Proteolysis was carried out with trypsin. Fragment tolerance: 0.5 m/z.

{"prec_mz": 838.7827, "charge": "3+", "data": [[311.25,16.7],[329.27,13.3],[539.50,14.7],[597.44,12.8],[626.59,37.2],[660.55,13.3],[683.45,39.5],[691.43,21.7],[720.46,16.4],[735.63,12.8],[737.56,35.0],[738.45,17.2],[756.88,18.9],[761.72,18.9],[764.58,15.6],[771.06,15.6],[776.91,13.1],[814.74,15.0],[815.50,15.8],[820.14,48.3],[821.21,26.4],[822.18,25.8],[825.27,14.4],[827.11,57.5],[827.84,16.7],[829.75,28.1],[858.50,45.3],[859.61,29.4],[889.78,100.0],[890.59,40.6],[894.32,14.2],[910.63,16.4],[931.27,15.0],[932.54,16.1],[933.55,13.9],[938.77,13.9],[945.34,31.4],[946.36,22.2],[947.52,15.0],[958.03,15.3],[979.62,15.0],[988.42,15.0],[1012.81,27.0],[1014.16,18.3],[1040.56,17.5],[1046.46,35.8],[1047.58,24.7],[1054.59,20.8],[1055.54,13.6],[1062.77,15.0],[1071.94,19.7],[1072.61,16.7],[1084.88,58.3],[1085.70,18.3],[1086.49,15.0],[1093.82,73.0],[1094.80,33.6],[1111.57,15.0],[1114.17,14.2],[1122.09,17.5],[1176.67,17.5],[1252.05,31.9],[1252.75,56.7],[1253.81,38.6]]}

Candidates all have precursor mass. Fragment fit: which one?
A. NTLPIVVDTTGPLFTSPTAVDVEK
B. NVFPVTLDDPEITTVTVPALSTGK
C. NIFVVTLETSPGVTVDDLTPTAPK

Select A (NTLPIVVDTTGPLFTSPTAVDVEK).

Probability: 99%
Fragment matches:
311.25  b3-H2O
329.27  b3
539.50  b5
597.44  y11++
660.55  y6
720.46  b7-NH3
737.56  b7
738.45  b7 M+1
820.14  b16-H2O++
858.50  y8
859.61  y8 M+1
889.78  y17++
945.34  y9
946.36  y9 M+1
988.42  y19++
1046.46  y10
1047.58  y10 M+1
1054.59  b10
1055.54  b10 M+1
1093.82  y21++
1111.57  b11